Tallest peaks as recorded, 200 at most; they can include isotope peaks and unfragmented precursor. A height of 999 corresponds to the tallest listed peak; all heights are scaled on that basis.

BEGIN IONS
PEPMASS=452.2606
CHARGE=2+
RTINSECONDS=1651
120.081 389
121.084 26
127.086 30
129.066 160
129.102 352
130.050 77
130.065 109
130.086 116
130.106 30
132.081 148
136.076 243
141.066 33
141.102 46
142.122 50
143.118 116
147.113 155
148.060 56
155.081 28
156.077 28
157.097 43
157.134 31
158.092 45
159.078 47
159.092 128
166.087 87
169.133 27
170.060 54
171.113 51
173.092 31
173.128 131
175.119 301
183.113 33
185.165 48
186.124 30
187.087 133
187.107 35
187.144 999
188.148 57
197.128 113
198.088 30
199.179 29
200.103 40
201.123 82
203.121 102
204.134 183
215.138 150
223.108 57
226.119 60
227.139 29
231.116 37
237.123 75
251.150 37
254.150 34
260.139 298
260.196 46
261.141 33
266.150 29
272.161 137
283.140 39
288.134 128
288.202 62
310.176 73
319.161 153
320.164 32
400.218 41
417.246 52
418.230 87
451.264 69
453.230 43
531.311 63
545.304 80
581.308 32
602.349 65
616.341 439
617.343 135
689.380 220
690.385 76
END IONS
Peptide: TLSALVDGK
Probability: 0.99
Theoretical neutral mass: 902.5073 Da | Matched intensity: 39% | Bond coverage: 7 of 8 | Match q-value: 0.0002 | From protein: Non-selective voltage-gated ion channel VDAC2 (Vdac2, Q60930) | Position in protein: 270-278 | Organism: Mus musculus | Observed mass: 902.507 Da | Specificity: one end was not made by the enzyme | Residues the ladder does not order: T1-L2
Ion assignments:
147.113 → y1
204.134 → y2
319.161 → y3
418.230 → y4
531.311 → y5
602.349 → y6
689.380 → y7
215.138 → b2
129.102 → y1-H2O
130.086 → y1-NH3
186.124 → y2-H2O
187.107 → y2-NH3
400.218 → y4-H2O
197.128 → b2-H2O
187.144 → a2
254.150 → int. LSA-H2O
272.161 → int. LSA
188.148 → a2 isotope
320.164 → y3 isotope
690.385 → y7 isotope

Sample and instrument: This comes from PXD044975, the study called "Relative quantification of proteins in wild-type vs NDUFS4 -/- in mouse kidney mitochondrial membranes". Material from Mus musculus was analysed. Sample details: material: kidney mitochondrial membranes; genotype: wild type; health: healthy; time: age 4-5 weeks. The proteins had been digested by trypsin. Measured on Q Exactive HF (HCD).